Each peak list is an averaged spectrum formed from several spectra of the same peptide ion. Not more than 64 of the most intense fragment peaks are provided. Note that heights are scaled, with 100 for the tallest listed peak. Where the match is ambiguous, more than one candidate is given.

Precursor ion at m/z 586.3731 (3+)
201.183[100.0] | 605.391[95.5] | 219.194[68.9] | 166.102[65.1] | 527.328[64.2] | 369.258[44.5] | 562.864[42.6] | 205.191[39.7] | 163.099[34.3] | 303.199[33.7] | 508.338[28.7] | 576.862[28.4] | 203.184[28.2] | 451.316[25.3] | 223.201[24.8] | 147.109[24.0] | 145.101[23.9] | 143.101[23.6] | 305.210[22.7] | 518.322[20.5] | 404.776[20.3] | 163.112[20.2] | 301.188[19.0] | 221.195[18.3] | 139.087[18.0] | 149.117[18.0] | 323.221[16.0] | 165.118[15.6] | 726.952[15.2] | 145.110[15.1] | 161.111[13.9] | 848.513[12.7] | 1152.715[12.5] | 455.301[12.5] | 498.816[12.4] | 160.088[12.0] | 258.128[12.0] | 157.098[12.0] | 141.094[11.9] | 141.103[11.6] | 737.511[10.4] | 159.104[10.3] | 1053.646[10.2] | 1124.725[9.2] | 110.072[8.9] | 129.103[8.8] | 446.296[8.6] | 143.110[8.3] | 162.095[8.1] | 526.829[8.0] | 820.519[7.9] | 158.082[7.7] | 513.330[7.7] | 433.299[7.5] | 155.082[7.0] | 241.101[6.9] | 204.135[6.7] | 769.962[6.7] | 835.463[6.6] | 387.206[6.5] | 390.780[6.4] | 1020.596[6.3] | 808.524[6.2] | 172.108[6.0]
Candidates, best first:
1. [iTRAQ8plex]-K[iTRAQ8plex]ATSGVPGK[iTRAQ8plex] 0.99
PTMs: an iTRAQ 8-plex tag on the N-terminus, an iTRAQ 8-plex tag on K1 and an iTRAQ 8-plex tag on K9
Formula: C57[13C]21H137N20[15N]3O21
Theoretical neutral mass: 1756.0975 Da
Share of listed intensity explained: 37%
Bond coverage: 8 of 8
From protein: ATP synthase subunit a (atpB, P0AB98)
Organism: Escherichia coli
Residues whose order the peaks leave open: none
Ions assigned:
605.391 y3
527.328 b5(2+)
369.258 b1(2+)
303.199 y3(2+)
508.338 y2
576.862 b6(2+)
451.316 y1
305.210 cleaved tag
518.322 b5-H2O(2+)
404.776 b2(2+)
848.513 y6
1152.715 b6
455.301 b3(2+)
498.816 b4(2+)
737.511 b1
1053.646 b5
1124.725 a6
446.296 b3-H2O(2+)
433.299 y1-H2O
1020.596 y8

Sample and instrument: The sample was prepared from Escherichia coli. Precursors were fragmented using HCD.